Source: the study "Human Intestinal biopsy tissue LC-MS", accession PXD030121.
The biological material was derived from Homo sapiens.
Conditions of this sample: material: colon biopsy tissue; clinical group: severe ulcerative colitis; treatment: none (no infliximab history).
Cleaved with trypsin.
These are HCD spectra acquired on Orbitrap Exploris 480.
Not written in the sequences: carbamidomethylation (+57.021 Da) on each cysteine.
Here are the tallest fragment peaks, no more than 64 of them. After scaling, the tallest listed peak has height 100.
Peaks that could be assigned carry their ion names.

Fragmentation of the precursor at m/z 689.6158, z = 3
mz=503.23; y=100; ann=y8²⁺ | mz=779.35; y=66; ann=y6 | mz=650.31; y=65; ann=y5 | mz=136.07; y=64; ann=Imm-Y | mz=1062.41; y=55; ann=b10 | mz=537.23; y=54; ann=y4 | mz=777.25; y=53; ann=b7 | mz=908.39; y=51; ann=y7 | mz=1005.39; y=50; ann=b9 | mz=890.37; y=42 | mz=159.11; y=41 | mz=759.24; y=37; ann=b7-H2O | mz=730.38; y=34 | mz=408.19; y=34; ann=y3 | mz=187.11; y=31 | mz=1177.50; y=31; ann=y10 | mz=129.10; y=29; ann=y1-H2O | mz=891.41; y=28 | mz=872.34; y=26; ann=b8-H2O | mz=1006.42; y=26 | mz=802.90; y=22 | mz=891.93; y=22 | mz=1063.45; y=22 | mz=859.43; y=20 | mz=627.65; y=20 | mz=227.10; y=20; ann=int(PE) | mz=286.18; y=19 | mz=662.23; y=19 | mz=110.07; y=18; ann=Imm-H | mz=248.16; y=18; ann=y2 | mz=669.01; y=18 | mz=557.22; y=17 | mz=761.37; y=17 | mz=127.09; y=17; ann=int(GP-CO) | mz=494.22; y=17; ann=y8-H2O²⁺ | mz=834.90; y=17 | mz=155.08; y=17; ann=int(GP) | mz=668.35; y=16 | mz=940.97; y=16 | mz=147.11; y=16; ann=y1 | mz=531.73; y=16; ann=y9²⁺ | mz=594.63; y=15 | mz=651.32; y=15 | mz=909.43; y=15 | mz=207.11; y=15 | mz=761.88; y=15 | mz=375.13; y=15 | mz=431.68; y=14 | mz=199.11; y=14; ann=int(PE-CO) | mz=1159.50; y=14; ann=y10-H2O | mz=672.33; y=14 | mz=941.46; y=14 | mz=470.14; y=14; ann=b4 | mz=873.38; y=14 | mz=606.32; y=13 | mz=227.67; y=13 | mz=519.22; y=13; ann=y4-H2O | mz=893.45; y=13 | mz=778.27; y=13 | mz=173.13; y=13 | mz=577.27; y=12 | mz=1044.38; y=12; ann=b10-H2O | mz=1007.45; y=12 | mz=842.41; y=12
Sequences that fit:
#1 GCHDGYSLDGPEEIECTK	99%
Elemental formula: C84H127N23O34S2
Calculated monoisotopic mass: 2065.8357 Da
Share of listed intensity explained: 57%
Bonds covered: 12 of 17
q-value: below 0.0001
Protein: Beta-2-glycoprotein 1 (APOH, P02749)
Specificity: one end was not made by the enzyme